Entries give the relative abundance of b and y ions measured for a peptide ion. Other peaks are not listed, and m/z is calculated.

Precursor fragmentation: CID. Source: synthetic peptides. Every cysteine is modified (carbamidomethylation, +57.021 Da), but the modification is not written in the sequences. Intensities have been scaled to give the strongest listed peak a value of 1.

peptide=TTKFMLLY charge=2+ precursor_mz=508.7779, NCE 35
```text
[182.081, 0.43] "y1"
[203.103, 0.06] "b2"
[295.165, 0.20] "y2"
[331.198, 0.04] "b3"
[361.699, 0.04] "b6^2"
[408.249, 0.05] "y3"
[418.241, 0.26] "b7^2"
[458.254, 0.03] "y7^2"
[478.266, 0.07] "b4"
[609.307, 0.08] "b5"
[686.358, 0.04] "y5"
[722.391, 0.36] "b6"
[814.453, 0.18] "y6"
[835.475, 1.00] "b7"
```

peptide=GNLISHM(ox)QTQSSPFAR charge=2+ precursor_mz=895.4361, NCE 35
```text
[285.156, 0.10] "b3"
[490.277, 0.80] "y4"
[577.309, 0.40] "y5"
[622.331, 0.30] "b6"
[653.304, 0.50] "y11^2"
[664.341, 0.70] "y6"
[696.820, 0.80] "y12^2"
[753.362, 0.40] "y13^2"
[769.366, 0.30] "b7"
[792.400, 0.30] "y7"
[809.904, 0.20] "y14^2"
[866.925, 0.20] "y15^2"
[1021.506, 0.70] "y9"
[1126.531, 0.20] "b10"
[1168.542, 0.60] "y10"
[1213.563, 0.20] "b11"
[1300.595, 0.20] "b12"
[1305.600, 0.40] "y11"
[1392.632, 1.00] "y12"
```

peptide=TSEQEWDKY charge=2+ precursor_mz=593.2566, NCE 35
```text
[182.081, 0.31] "y1"
[189.087, 0.14] "b2"
[310.176, 0.50] "y2"
[318.130, 0.07] "b3"
[370.666, 0.02] "y5^2"
[425.203, 0.61] "y3"
[434.695, 0.02] "y6^2"
[446.188, 0.22] "b4"
[499.217, 0.17] "y7^2"
[502.720, 0.27] "b8^2"
[542.733, 0.13] "y8^2"
[575.231, 1.00] "b5"
[611.282, 0.64] "y4"
[740.325, 0.44] "y5"
[761.310, 0.46] "b6"
[868.384, 0.51] "y6"
[876.337, 1.00] "b7"
[997.426, 0.64] "y7"
[1004.432, 0.91] "b8"
[1084.458, 0.10] "y8"
```